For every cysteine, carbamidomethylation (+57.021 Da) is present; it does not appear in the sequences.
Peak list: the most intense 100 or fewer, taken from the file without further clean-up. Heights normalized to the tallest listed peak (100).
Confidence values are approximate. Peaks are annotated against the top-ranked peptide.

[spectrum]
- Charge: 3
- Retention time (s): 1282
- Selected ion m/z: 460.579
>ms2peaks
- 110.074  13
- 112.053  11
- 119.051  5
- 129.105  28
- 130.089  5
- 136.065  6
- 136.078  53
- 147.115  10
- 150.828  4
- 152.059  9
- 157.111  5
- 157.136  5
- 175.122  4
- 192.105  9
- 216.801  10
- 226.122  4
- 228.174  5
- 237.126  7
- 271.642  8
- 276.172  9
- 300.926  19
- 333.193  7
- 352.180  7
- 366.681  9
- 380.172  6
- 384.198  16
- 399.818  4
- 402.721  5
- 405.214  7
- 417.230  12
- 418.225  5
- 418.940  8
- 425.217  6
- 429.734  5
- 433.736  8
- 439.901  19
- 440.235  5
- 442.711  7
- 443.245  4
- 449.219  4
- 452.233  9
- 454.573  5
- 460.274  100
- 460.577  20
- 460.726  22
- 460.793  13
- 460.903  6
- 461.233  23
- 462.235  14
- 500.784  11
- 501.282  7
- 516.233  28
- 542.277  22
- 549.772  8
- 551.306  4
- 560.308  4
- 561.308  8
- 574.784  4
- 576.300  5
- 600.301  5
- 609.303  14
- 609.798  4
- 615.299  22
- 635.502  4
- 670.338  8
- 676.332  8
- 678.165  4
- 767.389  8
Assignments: 460.577 is precursor+++, 110.074 is immonium H, 500.784 is y9++, 676.332 is y6, 561.308 is y5, 352.180 is a4, 333.193 is y3, 501.282 is y9++ isotope, 380.172 is b4, 402.721 is y7++, 157.111 is y1-H2O, 576.300 is b6, 454.573 is precursor-H2O+++, 443.245 is y8-H2O++, 560.308 is y10-H2O++, 175.122 is y1
Suggested sequence: GANHPVKDVETGR - very strong, 99%
Mods: none
Elemental formula: C57H94N20O20
Calculated monoisotopic mass: 1378.6953 Da
Cleavages seen: 6 of 12
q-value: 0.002
Species: Brochothrix thermosphacta
Order not shown by the fragments: G1-H4, P5-V6, V9-E10, T11-G12

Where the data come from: The sample: material: bacterial cells; medium: meat simulation medium; time: exponential growth phase. The peptides result from digestion with trypsin. Fragmentation by HCD; spectra measured on Q Exactive HF-X.